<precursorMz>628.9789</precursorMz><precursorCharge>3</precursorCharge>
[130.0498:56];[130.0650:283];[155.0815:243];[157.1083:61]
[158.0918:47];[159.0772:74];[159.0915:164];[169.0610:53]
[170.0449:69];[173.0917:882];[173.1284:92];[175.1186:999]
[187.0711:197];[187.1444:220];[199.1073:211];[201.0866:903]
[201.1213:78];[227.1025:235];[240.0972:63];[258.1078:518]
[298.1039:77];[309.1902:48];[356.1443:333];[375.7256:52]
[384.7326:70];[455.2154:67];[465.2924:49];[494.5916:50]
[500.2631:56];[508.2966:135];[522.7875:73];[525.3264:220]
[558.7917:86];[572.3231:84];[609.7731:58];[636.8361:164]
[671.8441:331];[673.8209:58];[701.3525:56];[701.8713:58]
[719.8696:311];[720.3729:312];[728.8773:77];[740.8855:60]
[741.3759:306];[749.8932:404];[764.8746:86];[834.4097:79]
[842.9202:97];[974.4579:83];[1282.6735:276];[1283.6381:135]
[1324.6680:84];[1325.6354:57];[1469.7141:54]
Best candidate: AEGEPEEVFESRPPRR
How sure: firm
PTMs: none
Elemental formula: C80H125N25O28
Mass error: +1.2 ppm
Explained intensity: 64%
Bond coverage: 9 of 15
Neutral mass: 1883.915 Da
Order taken from the database: A1-E2, P5-E6, F9-E10, S11-R12, P13-R15
Fragment annotation: y1 = 175.1186; b2 = 201.0866; a2 = 173.0917; b3 = 258.1078; y12++ = 749.8932; EPE internal = 356.1443; y12-NH3++ = 741.3759; EP internal = 227.1025; y4 = 525.3264; EP-CO internal = 199.1073; EG internal = 187.0711; y10++ = 636.8361; y4-NH3 = 508.2966; y14++ = 842.9202; y9++ = 572.3231; y14-NH3++ = 834.4097; EG-CO internal = 159.0772; y8++ = 522.7875; y6++ = 384.7326; PEEV internal = 455.2154; b3-H2O = 240.0972; y1-H2O = 157.1083; y12-H2O++ = 740.8855; EG-H2O internal = 169.0610; y6-H2O++ = 375.7256; y1-NH3 = 158.0918

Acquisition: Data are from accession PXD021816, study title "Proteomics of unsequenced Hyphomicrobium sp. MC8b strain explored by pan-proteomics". This sample is of Hyphomicrobium sp. MC8b origin. Proteolysis: trypsin. These spectra were measured on Q Exactive HF.